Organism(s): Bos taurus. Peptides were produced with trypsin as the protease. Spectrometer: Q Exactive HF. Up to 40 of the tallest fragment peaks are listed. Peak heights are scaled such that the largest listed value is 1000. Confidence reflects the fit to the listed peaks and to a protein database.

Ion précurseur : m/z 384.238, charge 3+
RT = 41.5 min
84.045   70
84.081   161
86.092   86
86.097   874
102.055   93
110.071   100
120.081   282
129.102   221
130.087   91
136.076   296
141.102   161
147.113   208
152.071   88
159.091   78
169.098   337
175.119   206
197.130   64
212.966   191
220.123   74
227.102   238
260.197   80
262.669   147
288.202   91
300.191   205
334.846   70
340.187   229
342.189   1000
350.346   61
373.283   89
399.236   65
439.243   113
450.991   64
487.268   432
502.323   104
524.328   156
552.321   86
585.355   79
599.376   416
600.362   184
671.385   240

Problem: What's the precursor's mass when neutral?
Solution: 1149.692 Da, the result of (m/z minus 1.00728) times 3.

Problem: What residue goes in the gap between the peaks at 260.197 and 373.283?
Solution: With a residue mass of 113.084, leucine or isoleucine (L/I) matches the gap of 113.086.

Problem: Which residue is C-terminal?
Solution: Lysine, symbol K.

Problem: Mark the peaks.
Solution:
| m/z | ion |
|---|---|
| 147.113 | y1 |
| 260.197 | y2 |
| 373.283 | y3 |
| 502.323 | y4 |
| 599.376 | y5 |
| 300.191 | y5²⁺ |
| 342.189 | b3 |
| 439.243 | b4 |
| 220.123 | b4²⁺ |
| 552.321 | b5 |
| 129.102 | y1-H2O |
| 130.087 | y1-NH3 |
| 524.328 | a5 |
| 227.102 | int(PE) |
| 340.187 | int(IPE) |
| 84.045 | imm E-H2O |
| 84.081 | imm K-NH3 |
| 86.097 | imm L/I |
| 102.055 | imm E |

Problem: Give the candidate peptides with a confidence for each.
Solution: RQGPIPELLK, almost certain, 99%

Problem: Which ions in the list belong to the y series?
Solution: y1, y2, y3, y4 and y5.